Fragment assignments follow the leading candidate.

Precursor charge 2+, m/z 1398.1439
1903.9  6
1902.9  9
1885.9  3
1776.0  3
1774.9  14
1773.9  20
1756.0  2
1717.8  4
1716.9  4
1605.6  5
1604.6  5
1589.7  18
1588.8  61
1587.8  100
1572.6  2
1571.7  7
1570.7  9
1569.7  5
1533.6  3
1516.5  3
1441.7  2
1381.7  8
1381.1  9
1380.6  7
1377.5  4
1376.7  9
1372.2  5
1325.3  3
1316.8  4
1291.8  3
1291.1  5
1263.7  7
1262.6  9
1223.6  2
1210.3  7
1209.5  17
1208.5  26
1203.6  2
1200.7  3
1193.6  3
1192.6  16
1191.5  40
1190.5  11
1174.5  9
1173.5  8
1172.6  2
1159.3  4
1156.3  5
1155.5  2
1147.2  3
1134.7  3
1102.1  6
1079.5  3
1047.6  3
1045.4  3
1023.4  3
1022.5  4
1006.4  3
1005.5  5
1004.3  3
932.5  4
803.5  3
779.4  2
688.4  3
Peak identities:
688.4,y6
803.5,y7
932.5,y8
1047.6,y9
1134.7,y10
1262.6,y12
1376.7,y13
1587.8,y15
1716.9,y16
1773.9,y17
1902.9,y18
1102.1,y20 2+
1291.1,y23 2+
779.4,b6
1022.5,b8
1079.5,b9
1208.5,b10
1533.6,b13
1604.6,b14
1173.5,y11-H2O
1569.7,y15-H2O
1570.7,y15-NH3
1885.9,y18-NH3
1005.5,b8-NH3
1190.5,b10-H2O
1191.5,y11 or b10-NH3
1006.4,b8-NH3 iso1
1023.4,b8 iso1
1209.5,b10 iso1
1263.7,y12 iso1
1377.5,y13 iso1
1571.7,y15-NH3 iso1
1588.8,y15 iso1
1605.6,b14 iso1
1717.8,y16 iso1
1774.9,y17 iso1
1903.9,y18 iso1
Ranking:
1. LTYTNWNEGEPNNAGSDEDCVLLLK: 99%
PTMs: none | Mass error: -0.8 ppm | Backbone bonds with an ion: 15 of 24 | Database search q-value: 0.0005 | Protein match: Mannose-binding protein C (MBL2, P11226) | Protein positions: 203-227 | Order not fixed by the main ion series: L1-T2, Y3-N5, P11-N12, C20-K25

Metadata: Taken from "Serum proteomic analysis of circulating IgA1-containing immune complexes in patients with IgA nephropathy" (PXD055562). The biological source of the sample is Homo sapiens. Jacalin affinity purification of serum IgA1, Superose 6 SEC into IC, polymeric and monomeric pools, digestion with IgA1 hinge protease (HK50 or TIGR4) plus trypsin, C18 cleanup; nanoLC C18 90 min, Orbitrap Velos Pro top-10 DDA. Peptides were produced with trypsin as the protease. The spectra were recorded on LTQ Orbitrap Velos. MS2 resolution: low (0.5 m/z tolerance).